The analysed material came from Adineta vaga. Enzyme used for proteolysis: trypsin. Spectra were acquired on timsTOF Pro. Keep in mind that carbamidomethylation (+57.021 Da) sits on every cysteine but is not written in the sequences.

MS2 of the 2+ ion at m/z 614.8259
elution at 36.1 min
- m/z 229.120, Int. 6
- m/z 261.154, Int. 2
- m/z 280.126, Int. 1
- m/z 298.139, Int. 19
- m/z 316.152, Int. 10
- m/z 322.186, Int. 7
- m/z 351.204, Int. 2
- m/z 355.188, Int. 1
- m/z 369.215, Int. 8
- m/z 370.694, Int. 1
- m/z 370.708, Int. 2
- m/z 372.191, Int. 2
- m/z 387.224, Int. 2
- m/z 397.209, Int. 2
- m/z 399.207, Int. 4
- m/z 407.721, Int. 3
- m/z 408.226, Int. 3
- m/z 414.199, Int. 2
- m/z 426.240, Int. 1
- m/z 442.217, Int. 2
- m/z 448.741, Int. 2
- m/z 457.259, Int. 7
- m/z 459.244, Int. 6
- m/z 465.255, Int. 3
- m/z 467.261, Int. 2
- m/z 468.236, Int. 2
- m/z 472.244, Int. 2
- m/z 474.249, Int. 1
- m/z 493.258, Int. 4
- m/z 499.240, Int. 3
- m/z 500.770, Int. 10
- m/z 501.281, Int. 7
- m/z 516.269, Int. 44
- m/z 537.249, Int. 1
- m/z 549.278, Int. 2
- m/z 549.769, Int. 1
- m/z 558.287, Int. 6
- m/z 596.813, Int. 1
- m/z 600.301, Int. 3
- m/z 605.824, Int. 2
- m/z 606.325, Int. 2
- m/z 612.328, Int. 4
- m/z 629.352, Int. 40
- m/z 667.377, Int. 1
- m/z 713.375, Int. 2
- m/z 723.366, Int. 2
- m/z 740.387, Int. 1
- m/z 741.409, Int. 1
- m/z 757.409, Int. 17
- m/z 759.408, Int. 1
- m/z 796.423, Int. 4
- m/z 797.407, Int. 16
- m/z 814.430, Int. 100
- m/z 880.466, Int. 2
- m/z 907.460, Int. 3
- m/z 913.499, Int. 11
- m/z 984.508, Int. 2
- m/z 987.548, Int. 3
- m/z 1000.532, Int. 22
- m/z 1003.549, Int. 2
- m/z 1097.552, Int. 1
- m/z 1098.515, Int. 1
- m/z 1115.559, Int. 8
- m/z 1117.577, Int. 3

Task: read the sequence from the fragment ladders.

Precursor neutral mass is 1227.637 Da (m/z 614.8259, charge state 2+).

y series, reading in from the C-terminus, initial value water plus a proton (19.018):
y2 322.186: +303.168 = a gap, perhaps F + R
y3 459.244: +137.058 = H
y4 516.269: +57.025 = G
y5 629.352: +113.083 = L/I
y6 757.409: +128.057 = Q
y7 814.430: +57.021 = G
y8 913.499: +99.069 = V
y9 1000.532: +87.033 = S
y10 1115.559: +115.027 = D
Gap between the last y ion and the whole peptide (MH+): 113.09 = L/I

b series, N-terminal end first, starting from the mass of a proton (1.007):
b2 229.120: +228.113 = a gap, perhaps D + L/I, or E + V, or M + P
b3 316.152: +87.032 = S
b ion 472.244: +156.092 = a gap, perhaps R, or G + V
b ion 600.301: +128.057 = Q
b ion 713.375: +113.074 = L/I
b ion 907.460: +194.085 = a gap, perhaps G + H
From the last b ion to the whole peptide (MH+, less water): 303.17 = a gap, perhaps F + R

That gives LDSVGQLGH<gap 303.168>; these steps do not settle the rest. Any L could be I.

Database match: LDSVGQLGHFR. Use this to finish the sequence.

FR accounts for the 303.168 gap (calc. 303.170).
The whole peptide comes to 1227.636 Da, against 1227.637 measured.

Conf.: almost certain
Ions assigned: 814.430 (y7) | 516.269 (y4) | 629.352 (y5) | 1000.532 (y9) | 298.139 (b3-H2O) | 757.409 (y6) | 797.407 (y7-NH3) | 913.499 (y8) | 316.152 (b3) | 500.770 (y9++) | 1115.559 (y10) | 457.259 (y8++) | 322.186 (y2) | 229.120 (b2) | 459.244 (y3) | 558.287 (y10++) | 399.207 (y7-NH3++) | 612.328 (y5-NH3) | 907.460 (b9) | 499.240 (y4-NH3) | 407.721 (y7++) | 600.301 (b6) | 606.325 (prec-H2O++ M+1) | 372.191 (internal SVGQ) | 713.375 (b7) | 549.278 (y10-H2O++) | 397.209 (b4-H2O) | 448.741 (y8-NH3++) | 605.824 (prec-H2O++) | 442.217 (y3-NH3) | 472.244 (b5) | 740.387 (y6-NH3) | 549.769 (y10-NH3++) | 1098.515 (y10-NH3) | 1097.552 (y10-H2O) | 370.694 (y6-NH3++)